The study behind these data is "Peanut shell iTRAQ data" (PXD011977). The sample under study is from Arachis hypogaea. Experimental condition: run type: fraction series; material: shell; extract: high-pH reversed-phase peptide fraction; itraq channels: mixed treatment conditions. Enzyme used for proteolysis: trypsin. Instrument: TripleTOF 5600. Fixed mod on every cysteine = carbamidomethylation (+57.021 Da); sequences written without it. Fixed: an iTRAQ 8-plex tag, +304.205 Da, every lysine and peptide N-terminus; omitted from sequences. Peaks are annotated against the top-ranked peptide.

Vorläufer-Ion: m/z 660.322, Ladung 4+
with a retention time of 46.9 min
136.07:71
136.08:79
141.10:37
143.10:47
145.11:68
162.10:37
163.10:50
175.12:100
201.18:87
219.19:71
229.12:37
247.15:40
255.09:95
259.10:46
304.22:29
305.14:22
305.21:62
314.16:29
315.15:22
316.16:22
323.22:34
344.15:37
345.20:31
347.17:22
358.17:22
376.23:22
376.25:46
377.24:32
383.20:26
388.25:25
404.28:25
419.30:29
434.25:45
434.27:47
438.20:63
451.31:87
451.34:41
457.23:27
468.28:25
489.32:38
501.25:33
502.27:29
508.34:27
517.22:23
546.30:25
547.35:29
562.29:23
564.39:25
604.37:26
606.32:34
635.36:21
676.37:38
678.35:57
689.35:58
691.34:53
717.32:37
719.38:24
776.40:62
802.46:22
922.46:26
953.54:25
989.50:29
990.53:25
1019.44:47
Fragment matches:
175.12,y1
501.25,y3
717.32,y5
1019.44,y9
376.25,b1
489.32,b2
604.37,b3
719.38,b4
776.40,b5
989.50,b7
136.07,immonium Y
305.21,tag ion
Top candidate: AIDDGVNVLSMSIGGTSTDYYR
Estimated confidence: 90%
Other candidates: none close
Mods: only the fixed ones; Molecular formula: C106[13C]7H180N29[15N]O40S; Monoisotopic mass: 2637.2899 Da; Intensity explained: 22%; Residues whose order the peaks leave open: V6-N7, V8-I13, G14-S17, T18-D19